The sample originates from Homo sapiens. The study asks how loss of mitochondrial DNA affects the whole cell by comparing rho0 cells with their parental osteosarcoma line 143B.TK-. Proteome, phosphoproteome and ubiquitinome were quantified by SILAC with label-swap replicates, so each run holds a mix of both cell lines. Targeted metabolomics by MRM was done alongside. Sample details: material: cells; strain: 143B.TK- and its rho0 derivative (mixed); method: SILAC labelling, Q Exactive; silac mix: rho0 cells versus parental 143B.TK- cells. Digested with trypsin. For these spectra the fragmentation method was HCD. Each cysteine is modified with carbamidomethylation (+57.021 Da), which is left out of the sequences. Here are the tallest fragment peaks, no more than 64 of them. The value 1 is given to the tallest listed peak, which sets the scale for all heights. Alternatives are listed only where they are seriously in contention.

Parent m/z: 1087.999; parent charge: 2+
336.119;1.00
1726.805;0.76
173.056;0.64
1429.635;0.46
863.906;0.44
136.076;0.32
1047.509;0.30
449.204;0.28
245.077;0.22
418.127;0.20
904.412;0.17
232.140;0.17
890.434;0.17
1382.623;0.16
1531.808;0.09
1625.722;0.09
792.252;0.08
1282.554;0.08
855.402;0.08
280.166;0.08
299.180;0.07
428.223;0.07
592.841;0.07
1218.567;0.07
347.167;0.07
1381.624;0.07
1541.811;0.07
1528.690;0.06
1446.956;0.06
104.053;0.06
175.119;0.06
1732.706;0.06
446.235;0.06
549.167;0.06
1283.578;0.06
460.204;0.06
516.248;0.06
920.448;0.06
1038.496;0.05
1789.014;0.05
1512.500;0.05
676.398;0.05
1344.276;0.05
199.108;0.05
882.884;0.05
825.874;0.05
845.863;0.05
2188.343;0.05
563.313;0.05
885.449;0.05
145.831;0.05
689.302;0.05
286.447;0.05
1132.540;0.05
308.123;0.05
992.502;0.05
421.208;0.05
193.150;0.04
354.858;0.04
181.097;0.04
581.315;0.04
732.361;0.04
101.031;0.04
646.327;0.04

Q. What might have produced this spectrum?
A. [Carbamyl]-EYIPTVFDNYSAQSAVDGR
ID confidence: 90%

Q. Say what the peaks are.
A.
imm. Y 136.076
b1 173.056
y1 175.119
int PT-H2O 181.097
int PT 199.108
y2 232.140
a2 308.123
b2 336.119
y3 347.167
a3 421.208
y4-H2O 428.223
y4 446.235
b3 449.204
y7 732.361
y16 2+ 863.906
y9 890.434
y17 2+ 920.448
y13 1429.635
y14 1528.690
y16 1726.805

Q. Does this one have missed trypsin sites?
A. Count: 0.

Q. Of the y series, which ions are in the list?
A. y1, y2, y3, y4, y7, y9, y13, y14, y16 and y17.

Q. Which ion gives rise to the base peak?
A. You are looking at b2 at m/z 336.119, which corresponds to the first 2 residues (EY), charge 1+.